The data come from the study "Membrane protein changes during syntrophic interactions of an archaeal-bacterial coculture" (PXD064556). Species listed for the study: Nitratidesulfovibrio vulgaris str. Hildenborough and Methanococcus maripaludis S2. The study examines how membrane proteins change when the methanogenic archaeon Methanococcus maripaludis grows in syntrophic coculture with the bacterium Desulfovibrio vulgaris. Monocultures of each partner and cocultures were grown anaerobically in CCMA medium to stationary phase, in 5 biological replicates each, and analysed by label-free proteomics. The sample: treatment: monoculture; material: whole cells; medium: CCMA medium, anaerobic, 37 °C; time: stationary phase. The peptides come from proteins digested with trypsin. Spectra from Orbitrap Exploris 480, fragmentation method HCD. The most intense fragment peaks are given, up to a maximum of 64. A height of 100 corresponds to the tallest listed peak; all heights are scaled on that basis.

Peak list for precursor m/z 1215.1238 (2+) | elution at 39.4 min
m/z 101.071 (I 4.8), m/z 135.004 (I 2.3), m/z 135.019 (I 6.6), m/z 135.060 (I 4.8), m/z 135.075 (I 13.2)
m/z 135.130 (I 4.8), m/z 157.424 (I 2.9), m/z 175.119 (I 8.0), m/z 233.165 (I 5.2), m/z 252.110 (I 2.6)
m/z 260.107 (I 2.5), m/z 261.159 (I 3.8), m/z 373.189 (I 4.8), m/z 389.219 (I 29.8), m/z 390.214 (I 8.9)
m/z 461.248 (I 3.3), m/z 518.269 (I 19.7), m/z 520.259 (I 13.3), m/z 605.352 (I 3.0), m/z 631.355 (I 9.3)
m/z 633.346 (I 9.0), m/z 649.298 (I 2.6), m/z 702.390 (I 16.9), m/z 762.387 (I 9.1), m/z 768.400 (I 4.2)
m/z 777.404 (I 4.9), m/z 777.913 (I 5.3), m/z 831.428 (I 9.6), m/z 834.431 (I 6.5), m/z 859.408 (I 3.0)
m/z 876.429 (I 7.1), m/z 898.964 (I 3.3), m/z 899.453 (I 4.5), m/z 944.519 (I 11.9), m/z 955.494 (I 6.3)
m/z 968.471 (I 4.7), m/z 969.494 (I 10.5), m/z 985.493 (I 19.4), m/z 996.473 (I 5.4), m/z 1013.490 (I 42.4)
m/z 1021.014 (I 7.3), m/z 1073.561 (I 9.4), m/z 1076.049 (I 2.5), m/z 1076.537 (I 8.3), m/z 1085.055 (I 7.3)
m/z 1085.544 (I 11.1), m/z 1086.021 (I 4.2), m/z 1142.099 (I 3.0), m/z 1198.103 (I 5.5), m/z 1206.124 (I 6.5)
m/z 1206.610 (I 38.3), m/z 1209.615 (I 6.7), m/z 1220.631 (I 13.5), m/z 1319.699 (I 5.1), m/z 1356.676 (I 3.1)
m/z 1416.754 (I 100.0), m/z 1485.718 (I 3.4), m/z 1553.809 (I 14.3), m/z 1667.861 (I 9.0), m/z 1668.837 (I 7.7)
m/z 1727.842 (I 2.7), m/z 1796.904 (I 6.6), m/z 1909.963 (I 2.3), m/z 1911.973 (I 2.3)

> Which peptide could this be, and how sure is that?
FIQMLENHPVFELEALGASQR - near certain, 99%

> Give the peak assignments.
y(1) = 175.12 | y(3) = 390.21 | y(4) = 461.25 | y(5) = 518.27 | y(6) = 631.36 | y(7) = 702.39 | y(8) = 831.43 | y(9) = 944.52 | y(10) = 1073.56 | y(11) = 1220.63 | y(12) = 1319.70 | y(13) = 1416.75 | y(14) = 1553.81 | y(14)^2 = 777.40 | y(15) = 1667.86 | y(15)^2 = 834.43 | y(16) = 1796.90 | y(17)^2 = 955.49 | y(18)^2 = 1021.01 | b(2) = 261.16 | b(3) = 389.22 | b(4) = 520.26 | b(5) = 633.35 | b(6) = 762.39 | b(7) = 876.43 | b(8) = 1013.49 | b(10) = 1209.62 | b(11) = 1356.68 | b(12) = 1485.72 | b(14) = 1727.84 | b(16) = 1911.97 | y(14)-18^2 = 768.40 | y(19)-17^2 = 1076.54 | b(7)-17 = 859.41 | a(2) = 233.17 | a(5) = 605.35 | a(8) = 985.49 | precursor-18^2 = 1206.12 | precursor-17^2 = 1206.61 | int NH = 252.11 | int QM = 260.11 | int IQM = 373.19 | Q immonium = 101.07

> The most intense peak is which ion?
The ion at m/z 1416.754 is y(13), corresponding to the last 13 residues (PVFELEALGASQR), charge 1+.

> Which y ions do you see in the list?
y1, y3, y4, y5, y6, y7, y8, y9, y10, y11, y12, y13, y14, y15, y16, y17 and y18.